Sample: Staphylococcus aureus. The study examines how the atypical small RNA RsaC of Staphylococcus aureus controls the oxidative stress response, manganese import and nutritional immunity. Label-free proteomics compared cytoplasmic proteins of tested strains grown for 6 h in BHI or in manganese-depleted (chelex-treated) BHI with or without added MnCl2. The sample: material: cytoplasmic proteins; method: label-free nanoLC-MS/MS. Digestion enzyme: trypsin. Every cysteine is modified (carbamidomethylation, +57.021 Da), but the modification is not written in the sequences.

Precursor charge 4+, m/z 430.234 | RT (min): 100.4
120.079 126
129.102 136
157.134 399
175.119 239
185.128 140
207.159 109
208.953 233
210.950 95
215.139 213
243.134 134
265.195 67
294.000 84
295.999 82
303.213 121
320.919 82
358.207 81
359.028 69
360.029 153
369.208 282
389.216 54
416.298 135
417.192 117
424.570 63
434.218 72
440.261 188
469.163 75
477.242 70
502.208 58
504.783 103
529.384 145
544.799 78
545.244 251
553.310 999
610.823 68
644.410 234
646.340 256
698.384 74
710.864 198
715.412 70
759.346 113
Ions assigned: y1 (175.119) | y2 (303.213) | y3 (416.298) | y7 2+ (440.261) | y8 2+ (504.783) | y9 2+ (553.310) | y9 3+ (369.208) | y10 2+ (610.823) | y11 2+ (646.340) | y12 2+ (710.864) | b2 (185.128) | y9-NH3 2+ (544.799) | a2 (157.134) | int(LE-CO) (215.139) | int(LE) (243.134)
Possible identities:
#1 ALLEADPEYRGSLKR (99%)
PTMs: none; Backbone bonds with an ion: 10 of 14